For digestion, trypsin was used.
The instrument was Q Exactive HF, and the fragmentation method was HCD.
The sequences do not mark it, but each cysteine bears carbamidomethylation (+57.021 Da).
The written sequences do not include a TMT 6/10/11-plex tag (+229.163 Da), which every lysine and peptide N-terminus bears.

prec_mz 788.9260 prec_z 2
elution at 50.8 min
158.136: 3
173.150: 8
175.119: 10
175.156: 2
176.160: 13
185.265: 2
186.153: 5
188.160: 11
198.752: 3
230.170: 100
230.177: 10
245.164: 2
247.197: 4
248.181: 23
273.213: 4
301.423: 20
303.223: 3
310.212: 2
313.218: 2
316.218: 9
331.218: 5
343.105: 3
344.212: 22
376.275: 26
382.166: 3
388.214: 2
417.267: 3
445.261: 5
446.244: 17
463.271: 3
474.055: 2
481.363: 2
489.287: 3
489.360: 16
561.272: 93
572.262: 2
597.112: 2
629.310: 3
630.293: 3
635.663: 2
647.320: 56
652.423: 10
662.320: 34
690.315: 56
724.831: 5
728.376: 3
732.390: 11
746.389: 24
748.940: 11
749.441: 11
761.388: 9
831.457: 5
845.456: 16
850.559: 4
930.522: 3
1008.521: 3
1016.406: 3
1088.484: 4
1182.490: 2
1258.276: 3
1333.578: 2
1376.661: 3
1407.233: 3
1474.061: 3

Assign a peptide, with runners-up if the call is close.
NTSDVVY(ph)LK (firm, 99%)

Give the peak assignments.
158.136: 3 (?)
173.150: 8 (?)
175.119: 10 (?)
175.156: 2 (?)
176.160: 13 (?)
185.265: 2 (?)
186.153: 5 (?)
188.160: 11 (?)
198.752: 3 (?)
230.170: 100 (cleaved tag)
230.177: 10 (?)
245.164: 2 (?)
247.197: 4 (?)
248.181: 23 (?)
273.213: 4 (?)
301.423: 20 (?)
303.223: 3 (?)
310.212: 2 (?)
313.218: 2 (?)
316.218: 9 (a1)
331.218: 5 (?)
343.105: 3 (?)
344.212: 22 (b1)
376.275: 26 (y1)
382.166: 3 (?)
388.214: 2 (?)
417.267: 3 (a2)
445.261: 5 (b2)
446.244: 17 (?)
463.271: 3 (?)
474.055: 2 (?)
481.363: 2 (?)
489.287: 3 (?)
489.360: 16 (y2)
561.272: 93 (?)
572.262: 2 (?)
597.112: 2 (?)
629.310: 3 (b4-H2O)
630.293: 3 (b4-NH3)
635.663: 2 (?)
647.320: 56 (b4)
652.423: 10 (?)
662.320: 34 (?)
690.315: 56 (?)
724.831: 5 (?)
728.376: 3 (b5-H2O)
732.390: 11 (y3)
746.389: 24 (b5)
748.940: 11 (?)
749.441: 11 (?)
761.388: 9 (?)
831.457: 5 (y4)
845.456: 16 (b6)
850.559: 4 (?)
930.522: 3 (y5)
1008.521: 3 (?)
1016.406: 3 (?)
1088.484: 4 (b7)
1182.490: 2 (?)
1258.276: 3 (?)
1333.578: 2 (?)
1376.661: 3 (?)
1407.233: 3 (?)
1474.061: 3 (?)

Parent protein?
Disks large homolog 2 (Dlg2, Q91XM9), residues 267 to 275.

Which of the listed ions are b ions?
b1, b2, b4, b5, b6 and b7.